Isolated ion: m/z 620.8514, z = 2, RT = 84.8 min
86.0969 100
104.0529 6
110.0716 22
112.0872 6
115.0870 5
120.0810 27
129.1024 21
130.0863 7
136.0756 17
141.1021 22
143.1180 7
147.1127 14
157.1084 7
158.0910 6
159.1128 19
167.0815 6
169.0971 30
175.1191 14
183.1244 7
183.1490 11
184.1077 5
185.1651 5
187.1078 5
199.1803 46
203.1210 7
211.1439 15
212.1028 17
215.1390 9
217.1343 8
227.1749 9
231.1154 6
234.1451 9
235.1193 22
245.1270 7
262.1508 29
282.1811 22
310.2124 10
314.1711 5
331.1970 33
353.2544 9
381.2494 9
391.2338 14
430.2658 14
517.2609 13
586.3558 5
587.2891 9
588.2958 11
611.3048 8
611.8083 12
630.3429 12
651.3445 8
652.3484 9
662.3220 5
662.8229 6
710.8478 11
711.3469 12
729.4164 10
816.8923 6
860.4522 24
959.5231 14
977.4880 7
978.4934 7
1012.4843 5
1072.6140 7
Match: APLVMVIGEPSK (confidence 99%)
Mods: none; Theoretical neutral mass: 1239.6897 Da; Precursor mass error: -1.2 ppm; Explained intensity: 43%; Bond coverage: 9 of 11; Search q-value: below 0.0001; Protein: Peptidase M16 C-terminal domain-containing protein (NEMVEDRAFT_v1g246739, A7SQB7); Residues: 482-493; Species: Nematostella vectensis; Neutral mass: 1239.688 Da; Residues whose order the peaks leave open: A1-P2, G8-E9
Ions assigned: 86.0969 = imm L/I, 331.1970 = y3, 169.0971 = b2, 860.4522 = y8, 282.1811 = b3, 141.1021 = a2, 129.1024 = y1-H2O, 147.1127 = y1, 959.5231 = y9, 517.2609 = y5, 630.3429 = y6, 729.4164 = y7, 310.2124 = internal PLV, 353.2544 = a4, 381.2494 = b4, 234.1451 = y2, 130.0863 = y1-NH3, 1072.6140 = y10, 104.0529 = imm M, 314.1711 = y3-NH3

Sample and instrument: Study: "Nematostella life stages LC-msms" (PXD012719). The sample analysed here came from Nematostella vectensis. Peptides were generated by digestion with trypsin. Mass spectrometer: Q Exactive. Fragmentation method: HCD.